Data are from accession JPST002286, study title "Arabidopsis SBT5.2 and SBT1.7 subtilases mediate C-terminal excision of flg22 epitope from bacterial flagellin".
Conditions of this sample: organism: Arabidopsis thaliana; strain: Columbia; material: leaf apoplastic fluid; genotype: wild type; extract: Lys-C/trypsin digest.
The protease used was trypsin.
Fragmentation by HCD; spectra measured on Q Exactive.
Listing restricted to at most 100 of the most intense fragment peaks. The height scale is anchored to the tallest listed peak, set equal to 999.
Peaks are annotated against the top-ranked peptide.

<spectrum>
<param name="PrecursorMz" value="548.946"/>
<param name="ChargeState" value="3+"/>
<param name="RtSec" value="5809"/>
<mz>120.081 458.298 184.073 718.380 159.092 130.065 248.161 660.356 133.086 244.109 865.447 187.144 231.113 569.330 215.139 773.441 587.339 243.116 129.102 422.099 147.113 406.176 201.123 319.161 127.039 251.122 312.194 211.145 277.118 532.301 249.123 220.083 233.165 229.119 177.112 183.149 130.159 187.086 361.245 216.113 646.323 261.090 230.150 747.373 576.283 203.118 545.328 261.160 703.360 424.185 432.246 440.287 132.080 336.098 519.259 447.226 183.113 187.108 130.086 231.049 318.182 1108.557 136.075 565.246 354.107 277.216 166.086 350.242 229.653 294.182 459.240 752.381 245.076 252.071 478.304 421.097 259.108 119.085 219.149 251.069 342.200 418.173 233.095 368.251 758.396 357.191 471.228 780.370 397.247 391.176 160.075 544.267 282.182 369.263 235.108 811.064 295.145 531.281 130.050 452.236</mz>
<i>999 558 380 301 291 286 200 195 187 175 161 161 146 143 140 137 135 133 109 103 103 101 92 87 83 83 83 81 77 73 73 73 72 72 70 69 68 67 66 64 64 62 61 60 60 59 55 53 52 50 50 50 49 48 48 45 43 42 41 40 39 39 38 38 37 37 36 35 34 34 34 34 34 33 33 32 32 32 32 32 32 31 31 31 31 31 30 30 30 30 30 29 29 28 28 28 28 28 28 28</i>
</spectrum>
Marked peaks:
m/z 120.081: imm F
m/z 129.102: y1-H2O
m/z 130.086: y1-NH3
m/z 147.113: y1
m/z 159.092: imm W
m/z 183.149: PL-CO internal
m/z 211.145: PL internal
m/z 216.113: GW-CO internal
m/z 229.653: y4 2+
m/z 230.150: y2-H2O
m/z 233.095: ME-CO internal
m/z 233.165: FL-CO internal
m/z 244.109: GW internal
m/z 248.161: y2
m/z 249.123: a2
m/z 259.108: b2-H2O
m/z 261.090: ME internal
m/z 261.160: FL internal
m/z 277.118: b2
m/z 294.182: PLT-H2O internal
m/z 295.145: FF internal
m/z 312.194: PLT internal
m/z 318.182: FLG internal
m/z 357.191: LGW internal
m/z 361.245: y3
m/z 391.176: GWF internal
m/z 406.176: b3-H2O
m/z 424.185: b3
m/z 440.287: y4-H2O
m/z 458.298: y4
m/z 471.228: MEPL internal
m/z 519.259: b4-H2O
m/z 569.330: y5-H2O
m/z 576.283: b5-H2O
m/z 587.339: y5
m/z 718.380: y6
m/z 752.381: a6
m/z 758.396: y12 2+
m/z 780.370: b6
m/z 865.447: y7
m/z 1108.557: y9
Assignment: EFFLGWFMEPLTK (fairly confident)
Mods: none; Molecular formula: C82H113N15O19S; Backbone bonds with an ion: 11 of 12; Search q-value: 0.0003; Precursor neutral mass: 1643.816 Da; Stretches of unproven order: G5-W6
Likely co-fragmented peptide: TILSVEDIIDLIGDK [z=3] - b2 215.139, y3 319.161, y4 432.246, y5 545.328, y6 660.356, y7 773.441